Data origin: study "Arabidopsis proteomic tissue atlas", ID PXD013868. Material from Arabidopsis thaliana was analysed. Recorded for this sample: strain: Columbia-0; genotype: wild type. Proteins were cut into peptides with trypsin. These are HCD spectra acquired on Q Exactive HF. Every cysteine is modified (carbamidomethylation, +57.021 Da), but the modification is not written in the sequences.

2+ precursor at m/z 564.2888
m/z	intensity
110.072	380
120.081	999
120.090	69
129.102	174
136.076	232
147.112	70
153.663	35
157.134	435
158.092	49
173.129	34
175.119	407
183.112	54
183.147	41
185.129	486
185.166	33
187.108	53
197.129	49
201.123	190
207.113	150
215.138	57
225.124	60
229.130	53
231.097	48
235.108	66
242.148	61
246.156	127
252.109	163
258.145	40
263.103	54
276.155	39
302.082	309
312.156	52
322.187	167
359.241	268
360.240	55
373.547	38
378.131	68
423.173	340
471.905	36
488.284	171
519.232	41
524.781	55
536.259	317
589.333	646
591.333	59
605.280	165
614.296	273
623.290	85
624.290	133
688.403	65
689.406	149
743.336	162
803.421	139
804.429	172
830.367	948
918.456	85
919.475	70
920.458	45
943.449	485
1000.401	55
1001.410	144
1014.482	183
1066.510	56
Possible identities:
1) LAISEYEFR - 99%
Modifications: none
Chemical formula: C52H78N12O16
Theoretical neutral mass: 1126.5659 Da
Mass error: -2.5 ppm
Backbone bonds with an ion: 7 of 8
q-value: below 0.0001
Peaks accounted for:
y1+ 175.119
y2+ 322.187
y4+ 614.296
y5+ 743.336
y6+ 830.367
y7+ 943.449
y8+ 1014.482
b2+ 185.129
y1-NH3+ 158.092
a2+ 157.134
int. IS-CO 173.129
int. IS-H2O 183.112
int. IS 201.123
imm F 120.081
imm Y 136.076
Likely co-fragmented peptide: HNGNISFDDVTEIAR [z=3] - y2+ 246.156, b2+ 252.109, y3+ 359.241, b4+ 423.173, y4+ 488.284, b5+ 536.259, y5+ 589.333, b6+ 623.290, y7+ 803.421, y8+ 918.456